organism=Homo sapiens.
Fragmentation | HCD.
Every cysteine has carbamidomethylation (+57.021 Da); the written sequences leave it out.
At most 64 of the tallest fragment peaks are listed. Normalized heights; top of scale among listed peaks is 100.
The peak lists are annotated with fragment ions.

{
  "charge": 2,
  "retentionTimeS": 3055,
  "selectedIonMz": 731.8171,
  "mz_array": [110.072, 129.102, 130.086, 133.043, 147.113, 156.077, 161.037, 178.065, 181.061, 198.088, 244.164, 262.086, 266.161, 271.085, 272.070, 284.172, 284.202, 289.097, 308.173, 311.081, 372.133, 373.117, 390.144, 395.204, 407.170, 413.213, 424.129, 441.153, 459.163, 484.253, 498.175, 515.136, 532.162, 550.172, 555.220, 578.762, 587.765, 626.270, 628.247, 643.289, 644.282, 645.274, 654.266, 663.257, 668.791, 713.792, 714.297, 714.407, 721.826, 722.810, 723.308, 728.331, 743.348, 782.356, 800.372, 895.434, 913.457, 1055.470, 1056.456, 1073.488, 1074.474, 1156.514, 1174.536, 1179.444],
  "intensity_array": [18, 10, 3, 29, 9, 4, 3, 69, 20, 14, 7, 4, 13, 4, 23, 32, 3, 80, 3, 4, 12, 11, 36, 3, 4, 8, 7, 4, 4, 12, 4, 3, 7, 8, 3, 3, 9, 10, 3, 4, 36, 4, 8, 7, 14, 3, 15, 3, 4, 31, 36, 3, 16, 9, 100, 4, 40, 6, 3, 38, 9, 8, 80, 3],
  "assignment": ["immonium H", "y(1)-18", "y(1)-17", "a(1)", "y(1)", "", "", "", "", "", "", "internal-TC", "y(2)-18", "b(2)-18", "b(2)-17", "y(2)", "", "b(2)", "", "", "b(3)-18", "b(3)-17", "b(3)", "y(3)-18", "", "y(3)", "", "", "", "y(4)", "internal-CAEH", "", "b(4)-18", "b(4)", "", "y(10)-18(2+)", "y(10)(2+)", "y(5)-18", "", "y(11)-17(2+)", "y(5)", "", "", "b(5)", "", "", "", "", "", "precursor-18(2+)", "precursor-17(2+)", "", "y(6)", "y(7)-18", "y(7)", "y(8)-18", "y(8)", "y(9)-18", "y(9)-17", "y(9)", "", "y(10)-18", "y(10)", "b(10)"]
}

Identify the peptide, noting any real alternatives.
#1 CQTCLGVCAEHK (99%)

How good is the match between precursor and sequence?
Referenced to the computed m/z of 731.8154, the error is +2.3 ppm.

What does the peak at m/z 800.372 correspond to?
At m/z 800.372 the ion is y(7), which denotes the last 7 residues (GVCAEHK), charge 1+.

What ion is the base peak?
Ion: y(7). m/z: 800.372. Corresponds to the last 7 residues (GVCAEHK), charge 1+.